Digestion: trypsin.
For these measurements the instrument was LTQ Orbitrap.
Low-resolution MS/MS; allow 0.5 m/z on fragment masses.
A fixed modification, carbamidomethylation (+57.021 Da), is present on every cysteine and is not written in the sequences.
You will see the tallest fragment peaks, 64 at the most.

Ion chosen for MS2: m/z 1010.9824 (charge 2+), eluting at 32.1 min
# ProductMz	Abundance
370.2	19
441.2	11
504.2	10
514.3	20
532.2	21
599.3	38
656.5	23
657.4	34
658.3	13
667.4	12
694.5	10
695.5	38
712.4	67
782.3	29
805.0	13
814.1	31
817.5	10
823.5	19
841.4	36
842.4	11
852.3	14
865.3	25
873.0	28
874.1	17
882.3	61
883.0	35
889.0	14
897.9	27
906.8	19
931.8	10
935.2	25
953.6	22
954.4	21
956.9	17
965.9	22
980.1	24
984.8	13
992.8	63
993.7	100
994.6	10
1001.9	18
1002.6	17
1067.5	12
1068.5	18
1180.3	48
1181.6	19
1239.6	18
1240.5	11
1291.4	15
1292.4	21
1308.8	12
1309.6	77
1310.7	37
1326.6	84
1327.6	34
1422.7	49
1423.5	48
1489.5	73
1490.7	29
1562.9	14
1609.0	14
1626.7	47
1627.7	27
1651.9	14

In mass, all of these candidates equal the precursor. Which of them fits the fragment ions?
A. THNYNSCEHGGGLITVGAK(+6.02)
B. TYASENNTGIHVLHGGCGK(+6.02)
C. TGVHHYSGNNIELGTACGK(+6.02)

C

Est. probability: 99%
Interpreted peaks: [(1326.6, "y13"), (1309.6, "b12"), (1489.5, "y14"), (712.4, "y7"), (882.3, "y16++"), (1422.7, "b13"), (1423.5, "b13 13C"), (1626.7, "y15"), (599.3, "y6"), (695.5, "b6"), (1310.7, "b12 13C"), (841.4, "y8"), (1327.6, "y13 13C"), (814.1, "y15++"), (1490.7, "y14 13C"), (782.3, "b7"), (1627.7, "y15 13C"), (532.2, "b5"), (514.3, "b5-H2O"), (823.5, "y8-H2O"), (370.2, "y3"), (1068.5, "y10"), (1001.9, "p-H2O++"), (1239.6, "y12"), (1651.9, "b16"), (805.0, "y15-H2O++"), (1067.5, "b10"), (667.4, "a6"), (441.2, "y4"), (1240.5, "y12 13C"), (842.4, "y8 13C"), (931.8, "y17++"), (504.2, "a5")]